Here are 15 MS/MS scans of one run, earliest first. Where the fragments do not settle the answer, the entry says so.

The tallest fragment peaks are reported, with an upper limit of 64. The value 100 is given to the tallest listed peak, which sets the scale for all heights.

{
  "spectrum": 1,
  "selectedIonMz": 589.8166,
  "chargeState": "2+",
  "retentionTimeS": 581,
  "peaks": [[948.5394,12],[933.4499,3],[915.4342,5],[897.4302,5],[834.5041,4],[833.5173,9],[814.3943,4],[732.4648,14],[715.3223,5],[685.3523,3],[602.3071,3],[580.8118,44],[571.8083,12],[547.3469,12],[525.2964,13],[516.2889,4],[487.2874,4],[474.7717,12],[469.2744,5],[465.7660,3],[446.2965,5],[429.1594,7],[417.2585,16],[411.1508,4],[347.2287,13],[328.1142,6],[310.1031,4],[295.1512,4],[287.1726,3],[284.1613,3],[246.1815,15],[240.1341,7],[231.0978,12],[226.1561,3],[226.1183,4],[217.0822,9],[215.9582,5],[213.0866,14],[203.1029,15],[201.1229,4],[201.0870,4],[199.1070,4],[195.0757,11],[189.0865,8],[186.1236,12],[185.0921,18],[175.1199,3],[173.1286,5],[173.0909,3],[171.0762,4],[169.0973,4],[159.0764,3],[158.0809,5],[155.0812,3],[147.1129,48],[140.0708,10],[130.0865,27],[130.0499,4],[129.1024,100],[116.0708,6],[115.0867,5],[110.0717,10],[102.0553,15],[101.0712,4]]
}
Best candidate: ETDTGKTVTVK - 99%
Explained peaks:
102.0553: a1
129.1024: y1-H2O
130.0865: y1-NH3
147.1129: y1
159.0764: int TG
173.1286: int TV-CO
186.1236: int GK
189.0865: int TD-CO
201.1229: int TV
203.1029: a2
213.0866: b2-H2O
217.0822: int TD
231.0978: b2
246.1815: y2
287.1726: int TGK
328.1142: b3-H2O
347.2287: y3
417.2585: y8^2+
429.1594: b4-H2O
446.2965: y4
465.7660: y9-H2O^2+
474.7717: y9^2+
516.2889: y10-H2O^2+
525.2964: y10^2+
547.3469: y5
580.8118: p-H2O^2+
715.3223: b7-H2O
732.4648: y7
814.3943: b8-H2O
833.5173: y8
915.4342: b9-H2O
933.4499: b9
948.5394: y9

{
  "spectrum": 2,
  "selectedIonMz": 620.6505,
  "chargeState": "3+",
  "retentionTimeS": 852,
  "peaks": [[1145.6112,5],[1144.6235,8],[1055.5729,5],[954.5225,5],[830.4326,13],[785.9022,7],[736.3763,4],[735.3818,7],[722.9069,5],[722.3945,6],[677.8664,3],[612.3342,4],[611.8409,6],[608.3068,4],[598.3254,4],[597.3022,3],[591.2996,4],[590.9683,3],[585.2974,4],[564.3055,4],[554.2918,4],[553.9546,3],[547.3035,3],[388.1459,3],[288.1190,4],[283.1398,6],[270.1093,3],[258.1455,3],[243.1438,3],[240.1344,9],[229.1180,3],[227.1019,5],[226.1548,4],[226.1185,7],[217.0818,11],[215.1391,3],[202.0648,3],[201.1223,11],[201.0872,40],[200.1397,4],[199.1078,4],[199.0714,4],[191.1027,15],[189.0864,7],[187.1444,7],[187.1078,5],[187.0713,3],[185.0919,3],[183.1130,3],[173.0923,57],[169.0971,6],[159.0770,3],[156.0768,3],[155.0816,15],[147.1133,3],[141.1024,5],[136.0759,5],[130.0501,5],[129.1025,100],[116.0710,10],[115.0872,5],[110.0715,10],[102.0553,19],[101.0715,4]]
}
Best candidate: AESEGNKPSADKVKEVTA - 90%
Explained peaks:
102.0553: Imm-E
173.0923: a2
191.1027: y2
201.0872: b2
270.1093: b3-H2O
288.1190: b3
388.1459: int SEGN
547.3035: y5
553.9546: y16^3+
554.2918: y16^3+ 13C
564.3055: y11-NH3^2+
722.3945: y14^2+
830.4326: y16^2+
1144.6235: y11

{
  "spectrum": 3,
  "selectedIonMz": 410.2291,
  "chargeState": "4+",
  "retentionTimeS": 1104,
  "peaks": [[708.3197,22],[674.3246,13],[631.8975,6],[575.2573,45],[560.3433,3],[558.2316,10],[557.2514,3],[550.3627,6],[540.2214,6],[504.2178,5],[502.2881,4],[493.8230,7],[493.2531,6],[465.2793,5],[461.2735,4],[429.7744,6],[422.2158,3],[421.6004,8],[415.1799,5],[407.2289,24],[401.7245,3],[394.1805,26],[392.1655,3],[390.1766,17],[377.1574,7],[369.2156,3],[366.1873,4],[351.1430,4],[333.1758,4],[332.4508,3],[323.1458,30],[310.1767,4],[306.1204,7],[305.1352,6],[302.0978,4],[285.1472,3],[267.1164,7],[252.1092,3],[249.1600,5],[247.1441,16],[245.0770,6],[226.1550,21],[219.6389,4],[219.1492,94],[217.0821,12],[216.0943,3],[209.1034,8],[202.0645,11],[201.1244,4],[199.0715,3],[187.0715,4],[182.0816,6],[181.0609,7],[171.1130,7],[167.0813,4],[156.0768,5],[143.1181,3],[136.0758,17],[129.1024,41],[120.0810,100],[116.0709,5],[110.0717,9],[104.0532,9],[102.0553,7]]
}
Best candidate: DEMYLKGKLVKKEG - 90%
Explained peaks:
102.0553: Imm-E
104.0532: Imm-M
136.0758: Imm-Y
187.0715: y2-H2O
217.0821: a2
245.0770: b2
333.1758: y3
421.6004: y11^3+
429.7744: y8^2+
461.2735: y4
465.2793: y12^3+
493.8230: y9^2+
550.3627: y10^2+
560.3433: y5
631.8975: y11^2+

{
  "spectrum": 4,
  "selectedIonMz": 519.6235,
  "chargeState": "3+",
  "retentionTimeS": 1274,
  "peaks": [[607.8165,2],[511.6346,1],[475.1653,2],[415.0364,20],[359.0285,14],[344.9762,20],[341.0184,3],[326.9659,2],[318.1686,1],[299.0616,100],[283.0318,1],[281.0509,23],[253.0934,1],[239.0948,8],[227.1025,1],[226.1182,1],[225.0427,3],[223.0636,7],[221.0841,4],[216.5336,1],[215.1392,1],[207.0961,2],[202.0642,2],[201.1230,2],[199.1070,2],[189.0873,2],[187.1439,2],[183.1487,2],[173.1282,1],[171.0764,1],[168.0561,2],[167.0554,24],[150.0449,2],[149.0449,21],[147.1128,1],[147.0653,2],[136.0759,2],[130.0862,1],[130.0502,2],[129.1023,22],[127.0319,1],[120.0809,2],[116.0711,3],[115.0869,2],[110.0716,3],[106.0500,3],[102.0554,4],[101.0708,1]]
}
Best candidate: KLTPEEEEVLNKK - 60%; or ISSSARRQVDNKVP - 5%
Explained peaks (top candidate):
102.0554: Imm-E
129.1023: y1-H2O
130.0862: y1-NH3
147.1128: y1
607.8165: y10^2+

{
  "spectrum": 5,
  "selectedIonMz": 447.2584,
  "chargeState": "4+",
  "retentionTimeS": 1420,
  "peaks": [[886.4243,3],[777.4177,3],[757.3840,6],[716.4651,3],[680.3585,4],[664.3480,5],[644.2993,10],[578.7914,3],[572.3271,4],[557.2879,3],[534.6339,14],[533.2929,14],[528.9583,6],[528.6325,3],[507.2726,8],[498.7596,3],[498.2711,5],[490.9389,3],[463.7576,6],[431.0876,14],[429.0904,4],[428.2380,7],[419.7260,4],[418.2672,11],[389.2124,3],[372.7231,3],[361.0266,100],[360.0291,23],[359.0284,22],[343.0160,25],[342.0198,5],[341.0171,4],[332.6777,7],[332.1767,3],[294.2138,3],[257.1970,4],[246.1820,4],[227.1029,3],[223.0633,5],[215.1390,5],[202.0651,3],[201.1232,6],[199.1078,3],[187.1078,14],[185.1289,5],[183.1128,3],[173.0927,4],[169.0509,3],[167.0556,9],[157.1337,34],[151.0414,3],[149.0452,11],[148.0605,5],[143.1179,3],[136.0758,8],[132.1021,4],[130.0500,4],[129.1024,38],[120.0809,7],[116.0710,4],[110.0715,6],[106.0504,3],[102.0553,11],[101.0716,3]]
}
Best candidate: AIQRTEELEEAKKKL - 90%
Explained peaks:
101.0716: Imm-Q
102.0553: Imm-E
132.1021: y1
157.1337: a2
185.1289: b2
294.2138: y5^2+
534.6339: y13^3+
572.3271: y14^3+
716.4651: y6

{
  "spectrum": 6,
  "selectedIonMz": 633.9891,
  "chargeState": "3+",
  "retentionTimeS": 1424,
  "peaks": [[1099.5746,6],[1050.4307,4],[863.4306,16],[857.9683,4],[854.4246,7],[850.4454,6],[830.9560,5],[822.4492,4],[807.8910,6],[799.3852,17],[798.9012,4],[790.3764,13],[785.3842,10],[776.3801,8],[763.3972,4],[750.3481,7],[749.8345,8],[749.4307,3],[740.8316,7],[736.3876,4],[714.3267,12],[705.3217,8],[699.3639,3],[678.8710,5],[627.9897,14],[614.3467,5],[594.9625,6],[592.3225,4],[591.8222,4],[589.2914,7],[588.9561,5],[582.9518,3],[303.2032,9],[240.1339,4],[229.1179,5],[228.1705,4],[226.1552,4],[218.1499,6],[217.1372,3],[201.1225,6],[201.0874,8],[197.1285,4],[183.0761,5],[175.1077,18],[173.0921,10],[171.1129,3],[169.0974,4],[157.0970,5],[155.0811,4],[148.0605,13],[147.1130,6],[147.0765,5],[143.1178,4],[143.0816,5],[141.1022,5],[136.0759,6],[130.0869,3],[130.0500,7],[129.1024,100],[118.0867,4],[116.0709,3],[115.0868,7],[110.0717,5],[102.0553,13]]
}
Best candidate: EAEVDAEQRRGADAVKGV - 90%
Explained peaks:
102.0553: a1
118.0867: y1
157.0970: y2-H2O
173.0921: a2
175.1077: y2
183.0761: b2-H2O
201.0874: b2
303.2032: y3
627.9897: p-H2O^3+
678.8710: y13^2+
699.3639: y8-NH3
705.3217: b13-H2O^2+
714.3267: b13^2+
736.3876: y14^2+
790.3764: b15-H2O^2+
799.3852: b15^2+
850.4454: y16^2+
854.4246: b16-H2O^2+
863.4306: b16^2+

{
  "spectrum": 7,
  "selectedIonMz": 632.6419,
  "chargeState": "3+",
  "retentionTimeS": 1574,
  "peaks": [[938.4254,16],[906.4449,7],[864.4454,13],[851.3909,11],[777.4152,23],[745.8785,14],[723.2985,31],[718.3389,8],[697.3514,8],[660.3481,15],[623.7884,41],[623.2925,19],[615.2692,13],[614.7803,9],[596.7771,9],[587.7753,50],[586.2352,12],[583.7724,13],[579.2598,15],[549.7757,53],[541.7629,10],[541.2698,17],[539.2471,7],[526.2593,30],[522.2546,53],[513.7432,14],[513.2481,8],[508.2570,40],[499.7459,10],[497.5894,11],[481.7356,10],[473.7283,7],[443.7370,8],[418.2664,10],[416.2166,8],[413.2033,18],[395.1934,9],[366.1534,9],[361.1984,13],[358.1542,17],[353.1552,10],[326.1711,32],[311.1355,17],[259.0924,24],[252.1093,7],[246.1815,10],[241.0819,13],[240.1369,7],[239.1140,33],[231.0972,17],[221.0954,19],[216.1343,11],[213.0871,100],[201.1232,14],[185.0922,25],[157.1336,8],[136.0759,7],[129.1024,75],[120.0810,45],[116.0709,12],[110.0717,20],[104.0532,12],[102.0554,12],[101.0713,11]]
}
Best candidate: EEFPDLSKHNNHMAKV - 90%
Explained peaks:
102.0554: a1
104.0532: Imm-M
110.0717: Imm-H
120.0810: Imm-F
231.0972: a2
241.0819: b2-H2O
246.1815: y2
259.0924: b2
473.7283: b8^2+
497.5894: y13^3+
697.3514: y12^2+
745.8785: y13^2+

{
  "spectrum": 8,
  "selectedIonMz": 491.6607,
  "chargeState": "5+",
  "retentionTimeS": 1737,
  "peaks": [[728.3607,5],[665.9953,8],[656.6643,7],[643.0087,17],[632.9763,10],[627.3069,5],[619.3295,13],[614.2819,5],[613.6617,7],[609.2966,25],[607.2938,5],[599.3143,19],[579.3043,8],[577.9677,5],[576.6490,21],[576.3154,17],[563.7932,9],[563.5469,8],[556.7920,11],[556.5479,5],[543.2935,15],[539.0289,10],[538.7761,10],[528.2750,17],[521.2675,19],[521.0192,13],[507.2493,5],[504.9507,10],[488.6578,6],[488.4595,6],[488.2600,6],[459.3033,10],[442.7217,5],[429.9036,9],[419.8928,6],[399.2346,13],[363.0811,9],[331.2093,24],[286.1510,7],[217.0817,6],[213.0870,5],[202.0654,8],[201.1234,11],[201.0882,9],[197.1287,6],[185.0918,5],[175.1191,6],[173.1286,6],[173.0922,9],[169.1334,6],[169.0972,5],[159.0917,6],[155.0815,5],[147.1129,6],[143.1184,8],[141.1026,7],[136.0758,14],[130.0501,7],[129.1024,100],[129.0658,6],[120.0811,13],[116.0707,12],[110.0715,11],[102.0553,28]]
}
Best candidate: RELEAEVDAEQRRGADAVKGVR - 90%
Explained peaks:
102.0553: Imm-E
175.1191: y1
286.1510: b2
331.2093: y3
399.2346: b3
459.3033: y4
488.2600: p-NH3^5+
488.4595: p-NH3^5+ 13C
488.6578: p-NH3^5+ 13C2
504.9507: y14^3+
507.2493: b9^2+
528.2750: b4
543.2935: y15^3+
576.3154: y16^3+
576.6490: y16^3+ 13C
599.3143: b5
609.2966: b16^3+
619.3295: y17^3+
632.9763: b17^3+
643.0087: y18^3+
665.9953: b18^3+
728.3607: b6

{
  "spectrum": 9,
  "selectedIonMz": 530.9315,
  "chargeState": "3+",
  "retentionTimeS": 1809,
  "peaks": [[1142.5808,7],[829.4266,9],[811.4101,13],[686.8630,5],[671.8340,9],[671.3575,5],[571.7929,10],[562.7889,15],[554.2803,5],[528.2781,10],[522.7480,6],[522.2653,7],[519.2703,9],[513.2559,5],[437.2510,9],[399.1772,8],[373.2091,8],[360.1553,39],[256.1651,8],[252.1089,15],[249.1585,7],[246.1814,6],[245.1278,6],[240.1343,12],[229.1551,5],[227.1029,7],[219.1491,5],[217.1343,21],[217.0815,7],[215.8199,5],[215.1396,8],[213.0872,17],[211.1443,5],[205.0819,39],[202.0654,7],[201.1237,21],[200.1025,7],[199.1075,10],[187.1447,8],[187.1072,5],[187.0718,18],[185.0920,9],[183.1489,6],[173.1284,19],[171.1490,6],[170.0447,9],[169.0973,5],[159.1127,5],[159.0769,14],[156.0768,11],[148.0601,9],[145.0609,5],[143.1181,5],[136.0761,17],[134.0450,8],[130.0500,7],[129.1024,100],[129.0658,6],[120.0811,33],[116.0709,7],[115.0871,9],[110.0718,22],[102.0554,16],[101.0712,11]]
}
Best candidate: EKERIEAQASPFDA - 60%
Explained peaks:
101.0712: Imm-Q
102.0554: a1
120.0811: Imm-F
185.0920: b3-H2O^2+
187.0718: y2-H2O
205.0819: y2
240.1343: b2-H2O
360.1553: int PFD
519.2703: b9-H2O^2+
528.2781: b9^2+
562.7889: b10-H2O^2+
571.7929: b10^2+
1142.5808: b10

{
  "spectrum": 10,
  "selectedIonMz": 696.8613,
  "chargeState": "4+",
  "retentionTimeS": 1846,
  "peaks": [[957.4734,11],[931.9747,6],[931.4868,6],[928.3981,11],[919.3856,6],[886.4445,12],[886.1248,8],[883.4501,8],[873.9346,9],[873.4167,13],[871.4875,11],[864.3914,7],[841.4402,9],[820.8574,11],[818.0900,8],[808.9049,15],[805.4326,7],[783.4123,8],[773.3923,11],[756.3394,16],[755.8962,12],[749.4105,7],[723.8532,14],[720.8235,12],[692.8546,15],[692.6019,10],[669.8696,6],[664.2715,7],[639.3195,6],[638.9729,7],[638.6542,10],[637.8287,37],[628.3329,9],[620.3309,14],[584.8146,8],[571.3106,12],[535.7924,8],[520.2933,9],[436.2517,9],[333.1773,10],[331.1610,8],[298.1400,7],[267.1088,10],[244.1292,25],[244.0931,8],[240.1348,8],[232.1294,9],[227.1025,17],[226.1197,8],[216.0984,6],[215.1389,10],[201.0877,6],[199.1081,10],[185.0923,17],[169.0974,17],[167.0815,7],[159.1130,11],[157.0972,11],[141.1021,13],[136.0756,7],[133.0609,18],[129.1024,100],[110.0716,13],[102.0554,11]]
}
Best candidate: KKEVKEEPAEAVGDWRKNIEDKAD - 90%
Explained peaks:
102.0554: Imm-E
129.1024: b2^2+
141.1021: int PA-CO
157.0972: int VG
169.0974: int PA
199.1081: int EP-CO
201.0877: int AE
227.1025: int EP
244.1292: int DK
298.1400: int EPA
333.1773: y3
436.2517: b7^2+
520.2933: b9^2+
535.7924: y9-H2O^2+
584.8146: b10^2+
620.3309: b11^2+
637.8287: y10^2+
638.6542: y17^3+
669.8696: b12^2+
692.6019: p-NH3^4+
692.8546: p-NH3^4+ 13C
723.8532: y12^2+
755.8962: b14^2+
773.3923: y13^2+
808.9049: y14^2+
818.0900: b21^3+
871.4875: b7
873.4167: y15^2+
886.1248: y23^3+
957.4734: y17^2+

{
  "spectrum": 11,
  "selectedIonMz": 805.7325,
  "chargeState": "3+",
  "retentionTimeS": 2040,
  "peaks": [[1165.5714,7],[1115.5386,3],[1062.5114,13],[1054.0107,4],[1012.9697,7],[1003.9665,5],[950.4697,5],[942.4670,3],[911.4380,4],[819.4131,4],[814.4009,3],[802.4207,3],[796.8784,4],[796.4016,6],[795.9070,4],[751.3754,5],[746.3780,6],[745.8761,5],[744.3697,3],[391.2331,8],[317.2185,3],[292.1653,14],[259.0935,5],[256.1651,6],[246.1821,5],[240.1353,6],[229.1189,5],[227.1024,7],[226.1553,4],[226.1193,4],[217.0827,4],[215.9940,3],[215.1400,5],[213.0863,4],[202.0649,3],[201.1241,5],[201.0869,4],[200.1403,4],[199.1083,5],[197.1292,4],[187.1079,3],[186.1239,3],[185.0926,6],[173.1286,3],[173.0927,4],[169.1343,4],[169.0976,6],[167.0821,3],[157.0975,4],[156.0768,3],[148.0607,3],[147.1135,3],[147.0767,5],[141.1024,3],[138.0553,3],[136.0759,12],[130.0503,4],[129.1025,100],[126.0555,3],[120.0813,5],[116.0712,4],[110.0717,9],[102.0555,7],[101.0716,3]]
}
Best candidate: YKVEEEFPDLSKHNNHMAKV - 90%
Explained peaks:
102.0555: Imm-E
110.0717: Imm-H
120.0813: Imm-F
136.0759: Imm-Y
246.1821: y2
292.1653: b2
317.2185: y3
391.2331: b3
745.8761: y13^2+
746.3780: y13^2+ 13C
751.3754: y19^3+
819.4131: y14^2+
950.4697: y8
1003.9665: y17-H2O^2+
1012.9697: y17^2+
1054.0107: y18-NH3^2+
1062.5114: y18^2+
1165.5714: y10

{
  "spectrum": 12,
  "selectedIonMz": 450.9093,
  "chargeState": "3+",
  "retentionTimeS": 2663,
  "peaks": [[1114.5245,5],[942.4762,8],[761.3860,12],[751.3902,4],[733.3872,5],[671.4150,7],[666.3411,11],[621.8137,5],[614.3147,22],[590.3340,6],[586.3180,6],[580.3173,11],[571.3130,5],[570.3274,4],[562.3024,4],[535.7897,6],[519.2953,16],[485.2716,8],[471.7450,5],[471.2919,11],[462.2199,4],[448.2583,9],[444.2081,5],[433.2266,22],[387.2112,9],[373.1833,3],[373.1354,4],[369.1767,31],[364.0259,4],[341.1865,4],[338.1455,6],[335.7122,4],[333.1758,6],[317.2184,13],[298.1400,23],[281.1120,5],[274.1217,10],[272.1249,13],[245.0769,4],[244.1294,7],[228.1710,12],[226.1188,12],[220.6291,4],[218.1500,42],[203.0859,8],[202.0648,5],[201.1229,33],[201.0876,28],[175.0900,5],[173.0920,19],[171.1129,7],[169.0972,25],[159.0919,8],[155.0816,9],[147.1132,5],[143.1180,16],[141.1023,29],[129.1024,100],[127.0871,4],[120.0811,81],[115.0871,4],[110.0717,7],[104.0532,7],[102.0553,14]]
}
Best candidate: KIGADEFAAMVKA - 99%
Explained peaks:
102.0553: Imm-E
104.0532: Imm-M
120.0811: Imm-F
141.1023: b3-H2O^2+
201.1229: y2-NH3
218.1500: y2
274.1217: int AAM
317.2184: y3
373.1354: int GADE
448.2583: y4
485.2716: b5
519.2953: y5
586.3180: a6
590.3340: y6
614.3147: b6
733.3872: a7
761.3860: b7

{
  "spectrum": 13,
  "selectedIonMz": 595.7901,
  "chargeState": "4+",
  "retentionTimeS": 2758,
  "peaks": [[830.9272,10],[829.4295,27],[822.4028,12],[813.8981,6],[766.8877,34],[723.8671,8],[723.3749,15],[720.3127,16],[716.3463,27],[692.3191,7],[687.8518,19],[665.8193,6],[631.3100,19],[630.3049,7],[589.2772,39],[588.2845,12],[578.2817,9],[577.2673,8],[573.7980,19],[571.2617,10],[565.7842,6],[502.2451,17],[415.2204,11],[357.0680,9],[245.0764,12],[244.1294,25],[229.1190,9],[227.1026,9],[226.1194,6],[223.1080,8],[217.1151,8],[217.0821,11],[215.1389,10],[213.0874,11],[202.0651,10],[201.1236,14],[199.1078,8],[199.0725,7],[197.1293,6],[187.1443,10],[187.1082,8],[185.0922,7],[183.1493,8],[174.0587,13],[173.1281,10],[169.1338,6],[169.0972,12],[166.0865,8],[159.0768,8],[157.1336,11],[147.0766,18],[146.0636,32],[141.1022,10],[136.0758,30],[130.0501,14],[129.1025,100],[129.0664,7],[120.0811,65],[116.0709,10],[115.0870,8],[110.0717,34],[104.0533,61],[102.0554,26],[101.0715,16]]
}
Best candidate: RVMDSMQSALDSEVRSRNDAL - 90%
Explained peaks:
101.0715: Imm-Q
102.0554: Imm-E
104.0533: Imm-M
120.0811: b2-NH3^2+
502.2451: b4
571.2617: b5-H2O
573.7980: y10^2+
589.2772: b5
631.3100: y11^2+
687.8518: y12^2+
692.3191: a6
720.3127: b6
723.3749: y13^2+
766.8877: y14^2+
822.4028: y15-NH3^2+
830.9272: y15^2+

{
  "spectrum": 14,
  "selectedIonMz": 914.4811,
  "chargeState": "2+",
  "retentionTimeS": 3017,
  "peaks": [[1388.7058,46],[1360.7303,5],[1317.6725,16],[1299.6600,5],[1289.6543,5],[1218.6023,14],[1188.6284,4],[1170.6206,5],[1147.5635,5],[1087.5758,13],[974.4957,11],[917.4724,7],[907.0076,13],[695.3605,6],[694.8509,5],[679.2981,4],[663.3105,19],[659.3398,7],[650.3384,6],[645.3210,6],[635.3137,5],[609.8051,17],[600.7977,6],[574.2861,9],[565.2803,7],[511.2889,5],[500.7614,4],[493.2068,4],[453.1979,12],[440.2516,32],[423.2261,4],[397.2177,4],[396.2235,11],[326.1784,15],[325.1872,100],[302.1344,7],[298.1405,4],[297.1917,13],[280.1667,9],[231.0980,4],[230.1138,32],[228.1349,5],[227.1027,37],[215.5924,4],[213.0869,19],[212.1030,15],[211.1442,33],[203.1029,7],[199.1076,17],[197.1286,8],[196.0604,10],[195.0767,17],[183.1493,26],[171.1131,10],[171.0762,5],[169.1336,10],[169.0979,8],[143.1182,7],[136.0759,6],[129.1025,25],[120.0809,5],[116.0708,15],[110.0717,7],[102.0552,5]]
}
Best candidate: VAPEEHPTLLTEAPLNP - 99%
Explained peaks:
102.0552: Imm-E
110.0717: Imm-H
116.0708: y1
143.1182: a2
171.1131: b2
212.1030: y2-H2O
213.0869: y2-NH3
230.1138: y2
298.1405: int APE
302.1344: int TEA
325.1872: y3-H2O
396.2235: int APLN
423.2261: y4-NH3
440.2516: y4
493.2068: int PEEH
511.2889: y5
635.3137: a6
650.3384: b12-H2O^2+
659.3398: b12^2+
663.3105: b6
694.8509: b13^2+
974.4957: b9
1087.5758: b10
1170.6206: b11-H2O
1188.6284: b11
1299.6600: b12-H2O
1317.6725: b12
1388.7058: b13

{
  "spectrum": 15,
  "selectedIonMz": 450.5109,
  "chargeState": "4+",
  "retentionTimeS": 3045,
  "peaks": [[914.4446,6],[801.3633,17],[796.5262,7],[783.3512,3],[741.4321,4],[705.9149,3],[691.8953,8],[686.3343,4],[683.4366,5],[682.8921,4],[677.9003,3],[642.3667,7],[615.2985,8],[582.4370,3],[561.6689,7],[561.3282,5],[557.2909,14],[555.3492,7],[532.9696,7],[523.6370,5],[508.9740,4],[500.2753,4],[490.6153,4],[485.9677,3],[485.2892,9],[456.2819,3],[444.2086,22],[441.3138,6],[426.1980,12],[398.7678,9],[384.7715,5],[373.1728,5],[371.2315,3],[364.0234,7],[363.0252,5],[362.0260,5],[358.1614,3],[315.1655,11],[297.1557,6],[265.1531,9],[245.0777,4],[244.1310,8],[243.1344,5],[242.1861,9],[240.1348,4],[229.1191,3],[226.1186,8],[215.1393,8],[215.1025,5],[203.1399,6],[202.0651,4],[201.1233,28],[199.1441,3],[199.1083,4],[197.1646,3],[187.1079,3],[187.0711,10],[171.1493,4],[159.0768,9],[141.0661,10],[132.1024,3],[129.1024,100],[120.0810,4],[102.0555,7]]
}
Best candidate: ADKEIEDLKIKVVDLA - 99%
Explained peaks:
102.0555: Imm-E
159.0768: a2
187.0711: b2
203.1399: y2
297.1557: b3-H2O
315.1655: b3
358.1614: int IED
371.2315: int KEI
373.1728: int DKE
426.1980: b4-H2O
444.2086: b4
532.9696: b14^3+
557.2909: b5
642.3667: b11^2+
682.8921: b12-H2O^2+
686.3343: b6
691.8953: b12^2+
741.4321: b13^2+
783.3512: b7-H2O
801.3633: b7
914.4446: b8

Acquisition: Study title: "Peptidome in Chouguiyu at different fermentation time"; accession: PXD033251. The specimen is from Siniperca chuatsi. Recorded for this sample: material: fermented fish (Chouguiyu); treatment: spontaneous fermentation; time: 8 days fermentation; extract: peptide extract (0.01 M HCl, ethanol deproteinised). The peptides went into the measurement without being digested by a protease. Instrument: Q Exactive HF; fragmentation: HCD.